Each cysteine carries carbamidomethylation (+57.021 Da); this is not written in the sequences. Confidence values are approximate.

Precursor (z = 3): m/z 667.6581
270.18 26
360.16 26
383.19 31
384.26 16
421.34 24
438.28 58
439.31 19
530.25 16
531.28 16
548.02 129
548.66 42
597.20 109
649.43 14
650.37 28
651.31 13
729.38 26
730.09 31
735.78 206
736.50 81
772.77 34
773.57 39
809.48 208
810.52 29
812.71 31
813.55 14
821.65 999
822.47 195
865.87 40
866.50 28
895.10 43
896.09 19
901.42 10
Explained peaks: {"y_13++": 729.38, "y_14++ +S": 772.77, "y_15++ +P": 821.65, "y_16++ +F": 895.10, "y_16+++": 597.20, "b_3 +[Formyl]-LAF": 360.16, "y_15+++ or b_10++": 548.02}
Possible peptides:
#1 [Formyl]-LAFPSPFGHLSEGFSHSR - unlikely, 35%
#2 something unlisted - likely, 65%

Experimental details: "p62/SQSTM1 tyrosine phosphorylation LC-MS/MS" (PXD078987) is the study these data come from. Sample from Homo sapiens. Digestion enzyme: trypsin. Fragment spectra were generated by CID and measured on LTQ Orbitrap Elite. Fragment masses are of low resolution, good to about 0.5 m/z.